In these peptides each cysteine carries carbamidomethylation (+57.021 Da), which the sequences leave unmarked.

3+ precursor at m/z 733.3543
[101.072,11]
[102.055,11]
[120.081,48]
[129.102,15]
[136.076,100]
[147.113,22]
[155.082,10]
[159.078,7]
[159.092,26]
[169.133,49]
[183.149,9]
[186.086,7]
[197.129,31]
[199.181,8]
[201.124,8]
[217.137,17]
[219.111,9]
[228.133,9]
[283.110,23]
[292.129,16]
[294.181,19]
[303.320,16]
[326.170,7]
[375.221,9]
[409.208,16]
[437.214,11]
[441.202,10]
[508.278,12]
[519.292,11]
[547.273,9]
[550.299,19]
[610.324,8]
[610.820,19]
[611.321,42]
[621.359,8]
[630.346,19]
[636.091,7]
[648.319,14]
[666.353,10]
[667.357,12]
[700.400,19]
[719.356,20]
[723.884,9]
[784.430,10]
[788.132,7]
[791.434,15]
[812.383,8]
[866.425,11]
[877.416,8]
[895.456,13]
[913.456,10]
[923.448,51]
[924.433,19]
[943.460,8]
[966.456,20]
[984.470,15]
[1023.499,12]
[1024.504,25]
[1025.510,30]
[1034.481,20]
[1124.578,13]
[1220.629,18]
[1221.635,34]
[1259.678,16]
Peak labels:
y1 +K	147.113
y3 +LD	375.221
y5 +GD	547.273
y6 +T	648.319
y7 +A	719.356
y8 +F	866.425
y9 +G	923.448
b4	437.214
b4++	219.111
b5 +L	550.299
b7 +FD	812.383
b9 +TA	984.470
y1-H2O	129.102
y10-NH3	1034.481
b9-H2O	966.456
Q immonium	101.072
F immonium	120.081
Y immonium	136.076
Peptide candidates:
1) N[+0.9840]HIALFDTAYQGFATGDLDK | very high, 98%
PTMs: deamidation on N1
Matched intensity: 37%
Residues the ladder does not order: N1-A4, F6-D7, T8-A9, Y10-Q11, G16-D17, L18-D19

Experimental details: Digestion was done with trypsin. Spectra were acquired by HCD fragmentation.